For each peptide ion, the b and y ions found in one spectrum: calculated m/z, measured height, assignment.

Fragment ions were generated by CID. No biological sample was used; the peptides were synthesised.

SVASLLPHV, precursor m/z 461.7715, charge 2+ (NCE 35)
187.108	29	b2
255.145	15	y2
258.145	10	b3
345.177	8	b4
352.198	28	y3
368.721	12	y7 2+
403.232	6	b8 2+
571.345	16	b6
578.366	15	y5
665.398	26	y6
736.435	100	y7
805.457	4	b8

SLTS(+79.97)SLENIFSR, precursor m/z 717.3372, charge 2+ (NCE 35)
262.151	17	y2
302.171	10	b3
383.198	1	y6 2+
409.219	100	y3
439.740	4	y7 2+
469.169	1	b4
483.256	2	y8 2+
522.303	25	y4
556.201	3	b5
566.755	5	y9 2+
617.279	59	y10 2+
636.346	46	y5
669.286	97	b6
673.821	18	y11 2+
765.389	45	y6
798.328	9	b7
878.473	10	y7
912.371	6	b8
1025.455	38	b9
1132.503	16	y9
1172.523	6	b10
1233.551	8	y10
1259.556	2	b11

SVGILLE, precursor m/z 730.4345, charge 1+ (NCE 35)
244.129	5	b3
261.145	5	y2
357.213	14	b4
374.229	20	y3
470.297	57	b5
487.313	7	y4
544.334	18	y5
583.381	100	b6
643.403	2	y6

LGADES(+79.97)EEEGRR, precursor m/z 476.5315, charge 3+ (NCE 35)
171.113	9	b2
194.624	1	y3 2+
242.150	2	b3
259.146	2	y4 2+
323.667	2	y5 2+
357.177	5	b4
388.242	3	y3
536.209	4	y8 2+
593.722	8	y9 2+
629.241	54	y10 2+
657.752	100	y11 2+

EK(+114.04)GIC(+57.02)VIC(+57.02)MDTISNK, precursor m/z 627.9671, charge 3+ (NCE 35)
186.598	3	b2 2+
215.108	2	b3 2+
231.140	10	y4 2+
261.156	15	y2
271.650	3	b4 2+
281.663	29	y5 2+
339.177	2	y6 2+
348.188	46	y3
351.666	3	b5 2+
372.188	15	b2
401.200	18	b6 2+
404.697	10	y7 2+
457.742	48	b7 2+
461.272	19	y4
484.712	45	y8 2+
537.757	45	b8 2+
541.254	67	y9 2+
542.293	23	b4
562.320	27	y5
590.789	34	y10 2+
603.277	81	b9 2+
660.791	21	b10 2+
670.804	21	y11 2+
677.346	47	y6
702.324	30	b5
711.315	32	b11 2+
727.346	10	y12 2+
755.857	19	y13 2+
767.857	64	b12 2+
801.392	67	b6
808.387	54	y7
811.373	36	b13 2+
868.394	17	b14 2+
876.926	9	y14 2+
914.476	24	b7
968.418	100	y8
1074.507	4	b8
1081.502	15	y9

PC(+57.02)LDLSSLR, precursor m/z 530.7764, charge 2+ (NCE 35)
175.119	3	y1
258.091	38	b2
288.203	2	y2
371.175	14	b3
375.235	8	y3
462.267	22	y4
482.250	12	y8 2+
486.202	25	b4
575.351	35	y5
599.286	6	b5
686.318	2	b6
690.378	56	y6
803.462	100	y7
963.493	29	y8

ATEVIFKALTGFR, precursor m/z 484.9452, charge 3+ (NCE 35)
173.092	6	b2
240.632	4	y4 2+
297.174	3	y5 2+
302.135	3	b3
322.187	2	y2
379.209	15	y3
395.229	13	b7 2+
396.740	4	y7 2+
401.203	10	b4
430.747	4	b8 2+
470.274	13	y8 2+
480.257	12	y4
514.287	7	b5
526.816	40	y9 2+
537.813	9	b10 2+
576.350	36	y10 2+
593.341	4	y5
640.872	100	y11 2+
661.356	4	b6
664.378	12	y6
691.396	7	y12 2+
789.451	2	b7
860.488	7	b8
973.572	2	b9

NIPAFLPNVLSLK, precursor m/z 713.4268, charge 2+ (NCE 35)
228.134	1	b2
543.293	1	b5
599.863	100	y11 2+
656.377	4	b6
770.477	2	y7
1198.719	3	y11

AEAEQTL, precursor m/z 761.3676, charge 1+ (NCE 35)
272.124	6	b3
361.208	13	y3
401.167	9	b4
490.251	3	y4
529.225	49	b5
561.288	13	y5
630.273	100	b6

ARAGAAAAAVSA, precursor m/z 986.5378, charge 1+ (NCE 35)
299.183	3	b3
356.204	5	b4
427.241	4	b5
489.267	1	y6
498.278	3	b6
569.315	8	b7
640.353	9	b8
711.390	10	b9
810.458	19	b10
897.490	39	b11
915.501	100	y11